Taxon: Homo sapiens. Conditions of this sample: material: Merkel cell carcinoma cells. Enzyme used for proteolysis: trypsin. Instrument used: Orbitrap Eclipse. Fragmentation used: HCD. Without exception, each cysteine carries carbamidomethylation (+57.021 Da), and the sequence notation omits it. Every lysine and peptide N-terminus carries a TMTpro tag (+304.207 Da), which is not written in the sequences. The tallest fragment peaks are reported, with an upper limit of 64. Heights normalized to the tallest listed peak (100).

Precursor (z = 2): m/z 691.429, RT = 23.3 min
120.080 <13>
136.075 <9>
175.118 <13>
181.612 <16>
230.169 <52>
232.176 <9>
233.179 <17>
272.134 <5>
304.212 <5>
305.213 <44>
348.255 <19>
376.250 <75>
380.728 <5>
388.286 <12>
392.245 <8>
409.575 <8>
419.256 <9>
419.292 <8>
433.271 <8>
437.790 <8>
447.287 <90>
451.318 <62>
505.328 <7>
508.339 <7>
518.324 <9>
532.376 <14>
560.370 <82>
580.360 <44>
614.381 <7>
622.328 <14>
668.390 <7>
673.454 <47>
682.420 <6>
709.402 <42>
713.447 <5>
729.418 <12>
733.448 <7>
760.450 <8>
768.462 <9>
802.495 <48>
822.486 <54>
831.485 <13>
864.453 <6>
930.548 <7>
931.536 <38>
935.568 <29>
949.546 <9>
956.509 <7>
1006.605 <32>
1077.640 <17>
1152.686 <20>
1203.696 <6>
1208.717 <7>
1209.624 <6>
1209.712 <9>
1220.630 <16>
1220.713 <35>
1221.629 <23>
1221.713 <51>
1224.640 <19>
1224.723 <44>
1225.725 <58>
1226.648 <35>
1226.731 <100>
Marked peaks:
451.318  y1 +K
580.360  y2 +E
709.402  y3 +E
822.486  y4 +L
935.568  y5 +I
1006.605  y6 +A
376.250  b1 +A
447.287  b2 +A
560.370  b3 +I
673.454  b4 +L
802.495  b5 +E
931.536  b6 +E
348.255  a1
419.292  a2
532.376  a3
682.420  precursor-H2O²⁺
305.213  cleaved tag
Rank 1: AAILEEK
Confidence in the match: high
Calculated mass: 1380.8474 Da | Explained intensity: 49% | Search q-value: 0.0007 | Precursor neutral mass: 1380.843 Da